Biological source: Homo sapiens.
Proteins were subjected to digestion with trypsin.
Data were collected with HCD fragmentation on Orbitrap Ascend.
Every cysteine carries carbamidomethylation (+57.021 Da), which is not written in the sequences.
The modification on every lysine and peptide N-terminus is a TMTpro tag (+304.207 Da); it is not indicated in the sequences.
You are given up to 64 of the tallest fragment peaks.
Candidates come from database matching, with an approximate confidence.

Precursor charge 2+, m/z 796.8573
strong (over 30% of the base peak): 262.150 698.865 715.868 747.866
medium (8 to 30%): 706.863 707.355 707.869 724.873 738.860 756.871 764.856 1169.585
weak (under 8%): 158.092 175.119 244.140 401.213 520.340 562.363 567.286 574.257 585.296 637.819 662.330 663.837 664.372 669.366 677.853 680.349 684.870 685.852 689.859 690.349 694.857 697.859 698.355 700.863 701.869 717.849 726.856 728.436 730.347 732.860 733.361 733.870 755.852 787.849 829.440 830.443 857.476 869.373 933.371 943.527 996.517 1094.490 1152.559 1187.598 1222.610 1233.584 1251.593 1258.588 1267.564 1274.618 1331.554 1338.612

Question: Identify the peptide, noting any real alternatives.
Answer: TRPS(+79.97)ENM(+15.99)DSR - 98%

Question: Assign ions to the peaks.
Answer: 175.119: y1+, 262.150: y2+, 562.363: b2+, 1331.554: b8+, 158.092: y1-NH3+, 244.140: y2-H2O+, 574.257: y5-CH4SO+, 933.371: y8-H3PO4+, 728.436: b4-H3PO4+, 857.476: b5-H3PO4+, 1233.584: b8-H3PO4+, 1267.564: b8-CH4SO+, 747.866: prec-H3PO4++, 764.856: prec-CH4SO++, 787.849: prec-H2O++

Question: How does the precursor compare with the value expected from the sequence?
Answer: The expected m/z is 796.8566, making the error +0.9 ppm.

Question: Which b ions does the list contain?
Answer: b2 and b8.

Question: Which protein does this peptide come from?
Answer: Signal-induced proliferation-associated 1-like protein 1 (SIPA1L1, O43166), residues 143 to 152.

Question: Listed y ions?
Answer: y1 and y2.